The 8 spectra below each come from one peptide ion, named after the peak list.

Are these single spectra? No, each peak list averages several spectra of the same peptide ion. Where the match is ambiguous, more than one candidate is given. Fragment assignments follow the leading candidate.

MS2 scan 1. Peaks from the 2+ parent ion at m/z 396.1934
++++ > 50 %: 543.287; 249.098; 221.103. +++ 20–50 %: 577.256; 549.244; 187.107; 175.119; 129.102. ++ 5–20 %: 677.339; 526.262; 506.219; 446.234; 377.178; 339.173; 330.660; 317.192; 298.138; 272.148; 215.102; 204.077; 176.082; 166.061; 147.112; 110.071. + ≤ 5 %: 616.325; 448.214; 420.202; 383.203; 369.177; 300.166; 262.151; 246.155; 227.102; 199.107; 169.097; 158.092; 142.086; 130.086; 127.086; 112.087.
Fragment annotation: y1 +R (175.12); y2 +A (246.16); y3 +A (317.19); y4 +E (446.23); y5 +P (543.29); y5²⁺ (272.15); b2 +Q[Gln->pyro-Glu]H (249.10); y1-NH3 (158.09); y3-NH3 (300.17); y5-NH3 (526.26); a2 (221.10); int(PE-CO) (199.11); int(PE) (227.10); int(PEA) (298.14); int(PEAA) (369.18); Imm-H (110.07); Imm-R-NH3 (112.09)
Putative peptide: Q[Gln->pyro-Glu]HPEAAR, probability 99%

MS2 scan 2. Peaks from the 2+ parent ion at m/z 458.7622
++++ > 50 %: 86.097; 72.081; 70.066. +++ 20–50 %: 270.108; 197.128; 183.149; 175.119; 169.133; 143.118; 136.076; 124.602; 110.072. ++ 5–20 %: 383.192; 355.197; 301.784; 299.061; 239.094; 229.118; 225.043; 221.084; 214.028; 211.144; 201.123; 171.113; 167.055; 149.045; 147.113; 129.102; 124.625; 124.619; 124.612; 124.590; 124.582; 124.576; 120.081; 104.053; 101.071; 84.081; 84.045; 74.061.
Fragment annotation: y1 +K (147.11); b2 +PI (211.14); y1-H2O (129.10); a2 (183.15); Imm-P (70.07); Imm-V (72.08); Imm-E-H2O (84.05); Imm-K-NH3 (84.08); Imm-L/I (86.10); Imm-M (104.05)
Putative peptide: PIVMESIK, probability 90%

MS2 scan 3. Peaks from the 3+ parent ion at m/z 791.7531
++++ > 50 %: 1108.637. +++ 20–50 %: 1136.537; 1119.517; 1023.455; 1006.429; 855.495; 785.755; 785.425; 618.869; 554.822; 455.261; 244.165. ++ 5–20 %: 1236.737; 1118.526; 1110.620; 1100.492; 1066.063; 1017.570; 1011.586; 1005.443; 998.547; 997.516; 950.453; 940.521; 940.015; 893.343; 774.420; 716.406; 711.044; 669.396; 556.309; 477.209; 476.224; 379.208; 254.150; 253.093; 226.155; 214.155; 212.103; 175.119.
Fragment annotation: y2 +PK (244.17); y4 +PN (455.26); y5 +T (556.31); y6 +I (669.40); y8 +SV (855.50); y10 +GV (1011.59); y11 +P (1108.64); y11²⁺ (554.82); y12 +K (1236.74); y12²⁺ (618.87); y17²⁺ (940.02); y19²⁺ +HD (1066.06); y19³⁺ (711.04); y2-H2O (226.16); b4-H2O (477.21); b7-H2O (893.34); b8-H2O (1006.43); b9-H2O (1119.52); precursor-H2O³⁺ (785.76); int(PN) (212.10); int(HD) (253.09); int(PGV) (254.15); y17²⁺ isotope (940.52)
Putative peptide: Q[Deamidated]IHDWN[Deamidated]DLIKPGVSVITPNPK, probability 99%

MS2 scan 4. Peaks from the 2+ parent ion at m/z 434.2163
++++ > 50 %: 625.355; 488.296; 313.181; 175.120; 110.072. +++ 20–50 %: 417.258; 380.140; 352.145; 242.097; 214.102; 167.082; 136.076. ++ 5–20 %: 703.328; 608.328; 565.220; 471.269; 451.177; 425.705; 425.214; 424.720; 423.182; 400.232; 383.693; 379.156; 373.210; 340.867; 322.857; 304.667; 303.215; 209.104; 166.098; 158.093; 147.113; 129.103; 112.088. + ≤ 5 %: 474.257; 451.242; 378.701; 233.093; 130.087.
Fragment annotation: y1 +R (175.12); y2 +K (303.22); y3 +N (417.26); y4 +A (488.30); y5 +H (625.36); y5²⁺ (313.18); y6²⁺ +M (378.70); b3 +Q[Gln->pyro-Glu]MH (380.14); b4 +A (451.18); b5 +N (565.22); y1-NH3 (158.09); y3-NH3 (400.23); y4-NH3 (471.27); y5-NH3 (608.33); y5-NH3²⁺ (304.67); a3 (352.15); a4 (423.18); precursor-H2O²⁺ (425.21); precursor-NH3²⁺ (425.71); int(HA) (209.10); int(HANK) (451.24); Imm-H (110.07); Imm-R-NH3 (112.09)
Putative peptide: Q[Gln->pyro-Glu]MHANKR, probability 99%

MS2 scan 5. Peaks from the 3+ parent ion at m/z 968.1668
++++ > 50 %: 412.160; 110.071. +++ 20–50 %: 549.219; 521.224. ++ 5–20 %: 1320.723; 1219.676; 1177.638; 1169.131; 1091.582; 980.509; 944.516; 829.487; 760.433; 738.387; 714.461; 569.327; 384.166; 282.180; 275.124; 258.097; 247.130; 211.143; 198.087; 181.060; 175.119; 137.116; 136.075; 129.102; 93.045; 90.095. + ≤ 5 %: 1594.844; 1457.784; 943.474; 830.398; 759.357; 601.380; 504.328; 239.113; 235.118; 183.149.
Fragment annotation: y1 +R (175.12); y5 (601.38); y6 +I (714.46); y7 +D (829.49); y8 +D (944.52); y9 +F (1091.58); y10 +K (1219.68); y11 +T (1320.72); y12 +H (1457.78); y13 +H (1594.84); y16²⁺ +HLD (980.51); y20²⁺ (1177.64); b3 +Q[Gln->pyro-Glu]YH (412.16); b4 +H (549.22); b6 +PL (759.36); b7 +A (830.40); b8 +I (943.47); y20-NH3²⁺ (1169.13); a3 (384.17); a4 (521.22); int(PL-CO) (183.15); int(PL) (211.14); int(HP) (235.12); int(HT) (239.11); int(HH-CO) (247.13); int(HH) (275.12); int(PLA) (282.18); Imm-H (110.07); Imm-Y (136.08)
Putative peptide: Q[Gln->pyro-Glu]YHHPLAIHLDHHTKFDDIAQKVR, probability 99%

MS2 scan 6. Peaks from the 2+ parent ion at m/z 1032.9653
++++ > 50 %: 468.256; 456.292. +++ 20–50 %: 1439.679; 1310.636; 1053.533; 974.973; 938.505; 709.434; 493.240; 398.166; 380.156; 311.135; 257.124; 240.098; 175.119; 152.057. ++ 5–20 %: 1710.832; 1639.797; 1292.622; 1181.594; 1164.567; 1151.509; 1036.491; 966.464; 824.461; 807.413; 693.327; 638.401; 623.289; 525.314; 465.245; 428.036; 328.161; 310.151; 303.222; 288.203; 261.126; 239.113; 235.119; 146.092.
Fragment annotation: y1 +R (175.12); y2 +I (288.20); y4 +PA (456.29); y5 +S[Phospho] (623.29); y7 +AL (807.41); y9 +ND (1036.49); y10 +N[Deamidated] (1151.51); b2 +QQ (257.12); b3 +A (328.16); y5-H3PO4 (525.31); y6-H3PO4 (638.40); y7-H3PO4 (709.43); y8-H3PO4 (824.46); y9-H3PO4 (938.51); y10-H3PO4 (1053.53); y11-H3PO4 (1181.59); y12-H3PO4 (1310.64); y13-H3PO4 (1439.68); y15-H3PO4 (1639.80); y16-H3PO4 (1710.83); b2-H2O (239.11); b2-NH3 (240.10); b3-H2O (310.15); b3-NH3 (311.14); b4-NH3 (398.17)
Putative peptide: QQASLEEQN[Deamidated]NDALS[Phospho]PAIR, probability 98%

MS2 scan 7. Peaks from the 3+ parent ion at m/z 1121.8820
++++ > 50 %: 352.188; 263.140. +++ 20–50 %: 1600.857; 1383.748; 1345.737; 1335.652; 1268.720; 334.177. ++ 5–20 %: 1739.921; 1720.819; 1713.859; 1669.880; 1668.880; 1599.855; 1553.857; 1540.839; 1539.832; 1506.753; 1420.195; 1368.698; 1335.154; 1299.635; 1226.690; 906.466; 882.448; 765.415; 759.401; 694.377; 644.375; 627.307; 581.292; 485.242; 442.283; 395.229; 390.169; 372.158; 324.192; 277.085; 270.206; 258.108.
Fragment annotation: y4 (442.28); y6 +TT (644.38); y7 +N[Deamidated] (759.40); y8 +F (906.47); y25²⁺ (1335.65); b3 +Q[Gln->pyro-Glu]LV (324.19); b4 +A (395.23); b6 +EG (581.29); b7 +I (694.38); b8 +A (765.42); int(AEG) (258.11)
Putative peptide: Q[Gln->pyro-Glu]LVAEGIAAIQC[Carbamidomethyl]GAFHN[Deamidated]TTGGLTYFN[Deamidated]TTPLGR, probability 90%

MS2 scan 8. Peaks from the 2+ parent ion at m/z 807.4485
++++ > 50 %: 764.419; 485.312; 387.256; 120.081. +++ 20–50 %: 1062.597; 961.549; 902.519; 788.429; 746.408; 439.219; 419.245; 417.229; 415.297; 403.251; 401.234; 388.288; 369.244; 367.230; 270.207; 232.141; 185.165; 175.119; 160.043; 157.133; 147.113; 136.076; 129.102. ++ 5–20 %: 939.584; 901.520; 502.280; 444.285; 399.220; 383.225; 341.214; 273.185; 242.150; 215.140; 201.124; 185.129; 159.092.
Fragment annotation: y1 +R (175.12); y9 (961.55); y10 +T (1062.60); b4 (439.22); Imm-F (120.08)
Putative peptide: Q[Gln->pyro-Glu]EVVLTAVDVAALFR, probability 90%

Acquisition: The analysed material came from Escherichia coli. Fragmentation: HCD.